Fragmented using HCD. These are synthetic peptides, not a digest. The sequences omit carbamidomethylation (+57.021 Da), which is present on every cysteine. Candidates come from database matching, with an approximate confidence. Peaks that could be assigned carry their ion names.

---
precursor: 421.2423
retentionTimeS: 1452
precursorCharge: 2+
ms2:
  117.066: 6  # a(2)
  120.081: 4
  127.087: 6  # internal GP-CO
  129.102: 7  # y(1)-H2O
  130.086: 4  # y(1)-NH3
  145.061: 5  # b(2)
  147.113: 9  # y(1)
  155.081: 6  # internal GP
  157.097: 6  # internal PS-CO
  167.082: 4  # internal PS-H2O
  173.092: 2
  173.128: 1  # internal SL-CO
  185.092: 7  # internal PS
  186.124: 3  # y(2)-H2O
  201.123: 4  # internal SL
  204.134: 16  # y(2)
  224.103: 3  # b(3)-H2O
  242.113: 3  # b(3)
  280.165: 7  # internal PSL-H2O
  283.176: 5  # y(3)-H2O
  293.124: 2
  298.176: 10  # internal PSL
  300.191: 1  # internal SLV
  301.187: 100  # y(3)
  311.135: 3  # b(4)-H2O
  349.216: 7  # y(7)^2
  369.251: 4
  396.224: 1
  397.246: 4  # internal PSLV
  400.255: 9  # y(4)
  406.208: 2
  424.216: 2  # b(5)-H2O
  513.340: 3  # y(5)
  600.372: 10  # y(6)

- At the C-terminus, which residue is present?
  Lysine, i.e. K.

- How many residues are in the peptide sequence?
  It contains 9 residues.

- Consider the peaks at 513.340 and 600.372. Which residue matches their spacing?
  For a gap of 87.032, the match is serine (S), with residue mass 87.032.

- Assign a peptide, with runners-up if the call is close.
  - SGPSLVPGK (almost certain)

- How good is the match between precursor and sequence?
  Against the calculated m/z of 421.2425, the error is -0.6 ppm.